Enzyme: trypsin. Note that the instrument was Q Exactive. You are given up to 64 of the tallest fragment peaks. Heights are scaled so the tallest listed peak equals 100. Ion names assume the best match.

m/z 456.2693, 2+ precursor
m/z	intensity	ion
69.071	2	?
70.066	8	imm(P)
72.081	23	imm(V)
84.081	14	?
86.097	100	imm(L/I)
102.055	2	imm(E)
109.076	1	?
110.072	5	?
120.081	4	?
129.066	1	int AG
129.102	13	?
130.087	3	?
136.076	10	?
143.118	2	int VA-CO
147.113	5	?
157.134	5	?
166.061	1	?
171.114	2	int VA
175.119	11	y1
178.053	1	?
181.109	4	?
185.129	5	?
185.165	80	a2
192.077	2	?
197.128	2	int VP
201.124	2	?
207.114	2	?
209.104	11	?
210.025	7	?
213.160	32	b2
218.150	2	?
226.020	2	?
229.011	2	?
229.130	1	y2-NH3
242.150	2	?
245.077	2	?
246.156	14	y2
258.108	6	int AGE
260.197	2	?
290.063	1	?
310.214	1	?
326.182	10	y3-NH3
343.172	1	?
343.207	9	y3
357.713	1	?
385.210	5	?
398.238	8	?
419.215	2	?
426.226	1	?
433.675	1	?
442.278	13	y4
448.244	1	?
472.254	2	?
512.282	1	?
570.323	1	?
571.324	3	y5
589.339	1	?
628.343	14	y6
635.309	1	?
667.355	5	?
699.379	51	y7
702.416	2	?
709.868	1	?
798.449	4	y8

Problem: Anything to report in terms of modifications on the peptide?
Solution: No, there is none to report.

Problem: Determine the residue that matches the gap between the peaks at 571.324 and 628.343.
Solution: The gap is 57.019, which matches glycine (G), residue mass 57.021.

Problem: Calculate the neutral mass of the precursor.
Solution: The neutral mass is 910.524 Da, from (m/z − 1.00728) × 2.

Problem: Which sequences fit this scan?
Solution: {"IVAGEVPAR": "99%"}

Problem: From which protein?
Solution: Probable HIT family protein (PA0656, Q9I5R5), residues 8 to 16.

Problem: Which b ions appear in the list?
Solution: b2.

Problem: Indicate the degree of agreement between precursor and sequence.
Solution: The mass error is +0.5 ppm, as the calculated m/z is 456.2691.

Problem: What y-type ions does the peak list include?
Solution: y1, y2, y3, y4, y5, y6, y7 and y8.